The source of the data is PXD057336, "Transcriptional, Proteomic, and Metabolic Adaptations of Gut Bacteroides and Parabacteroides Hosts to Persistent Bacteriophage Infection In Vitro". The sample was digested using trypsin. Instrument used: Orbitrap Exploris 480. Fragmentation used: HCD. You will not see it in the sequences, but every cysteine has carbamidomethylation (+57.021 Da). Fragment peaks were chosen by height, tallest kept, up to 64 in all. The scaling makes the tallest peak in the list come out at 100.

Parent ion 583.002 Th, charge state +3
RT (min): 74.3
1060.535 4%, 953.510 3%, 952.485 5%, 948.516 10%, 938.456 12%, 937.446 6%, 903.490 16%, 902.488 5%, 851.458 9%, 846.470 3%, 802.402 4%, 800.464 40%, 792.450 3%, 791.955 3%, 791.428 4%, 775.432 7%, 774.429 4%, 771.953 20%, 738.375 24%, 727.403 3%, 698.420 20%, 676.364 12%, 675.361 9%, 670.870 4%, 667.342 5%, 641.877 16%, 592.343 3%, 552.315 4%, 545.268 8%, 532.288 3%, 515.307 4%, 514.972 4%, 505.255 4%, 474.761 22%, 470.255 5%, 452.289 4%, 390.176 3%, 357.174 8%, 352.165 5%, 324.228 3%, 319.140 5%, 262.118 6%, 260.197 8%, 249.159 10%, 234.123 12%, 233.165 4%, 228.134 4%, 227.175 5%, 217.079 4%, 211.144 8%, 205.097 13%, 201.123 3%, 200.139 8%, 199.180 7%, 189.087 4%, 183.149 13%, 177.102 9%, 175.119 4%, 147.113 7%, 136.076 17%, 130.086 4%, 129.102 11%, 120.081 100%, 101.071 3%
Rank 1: FGFIVRPDANKLEIK
Confidence: firm
Modifications: none
Molecular formula: C82H131N21O21
Monoisotopic mass: 1745.9828 Da
Bond coverage: 7 of 14
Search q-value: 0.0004
Protein match: Large ribosomal subunit protein uL23 (rplW, A0A139L2V9)
Location: 24-38
Organism: Bacteroides intestinalis
Fragment ions:
ion	m/z
immonium F	120.08
y1-H2O	129.10
y1-NH3	130.09
y1	147.11
a2	177.10
b2	205.10
y2	260.20
b3	352.17
y13+++	514.97
y13+++ isotope	515.31
y10++	592.34
y11++	641.88
b12-H2O++	670.87
y12++	698.42
y13++	771.95
y14++	800.46
Probable second peptide in the scan: NFGAVGIGLCR, 2+, precursor 582.30. Ions: y1 175.12, b2 262.12, b3 319.14, b4 390.18, y4 505.26, y6 675.36, y7 774.43, y9 902.49